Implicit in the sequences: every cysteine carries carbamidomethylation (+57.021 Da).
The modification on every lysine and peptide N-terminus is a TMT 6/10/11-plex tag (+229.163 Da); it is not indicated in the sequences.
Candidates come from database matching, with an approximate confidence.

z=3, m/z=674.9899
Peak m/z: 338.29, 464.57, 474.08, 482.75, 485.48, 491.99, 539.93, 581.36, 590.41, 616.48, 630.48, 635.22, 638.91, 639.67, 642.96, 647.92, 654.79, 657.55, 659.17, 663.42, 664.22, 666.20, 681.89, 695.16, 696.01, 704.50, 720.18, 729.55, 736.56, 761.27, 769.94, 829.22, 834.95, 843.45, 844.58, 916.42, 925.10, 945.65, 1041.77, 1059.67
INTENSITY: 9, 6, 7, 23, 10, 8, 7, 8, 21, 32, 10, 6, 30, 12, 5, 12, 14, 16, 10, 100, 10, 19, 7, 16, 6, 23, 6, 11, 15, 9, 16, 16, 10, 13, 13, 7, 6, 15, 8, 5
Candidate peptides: {"SFGSQNNNTDIMFYR": 0.99}
Modifications: only the fixed ones
Calculated mass: 2021.9468 Da
Error: +0.5 ppm
Backbone bonds with an ion: 9 of 14
Source protein: Ryanodine receptor 2 (Ryr2, E9Q401)
Organism: Mus musculus
Order taken from the database: S1-Q5
Fragment annotation:
* 616.48 = y4
* 638.91 = b10-H2O^2+
* 704.50 = b11^2+
* 590.41 = b9^2+ or b4-H2O
* 769.94 = b12^2+
* 736.56 = b5
* 945.65 = y7
* 843.45 = b13^2+
* 844.58 = y6
* 647.92 = b10^2+
* 729.55 = y5
* 485.48 = y3
* 338.29 = y2
* 539.93 = b8^2+
* 925.10 = b14^2+
* 1059.67 = y8

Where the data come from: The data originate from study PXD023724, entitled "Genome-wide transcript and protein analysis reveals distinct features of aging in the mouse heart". Sample species: Mus musculus. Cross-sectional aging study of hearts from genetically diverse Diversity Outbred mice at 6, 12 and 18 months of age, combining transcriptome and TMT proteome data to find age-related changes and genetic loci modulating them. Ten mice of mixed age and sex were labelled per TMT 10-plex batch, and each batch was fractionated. Sample conditions: strain: Diversity Outbred; material: heart; mixed in run: 10 mice of ages 6, 12 and 18 months, both sexes. Protease used: trypsin. Run on Orbitrap Fusion, fragmented with CID. Fragment m/z values are accurate only to about 0.5.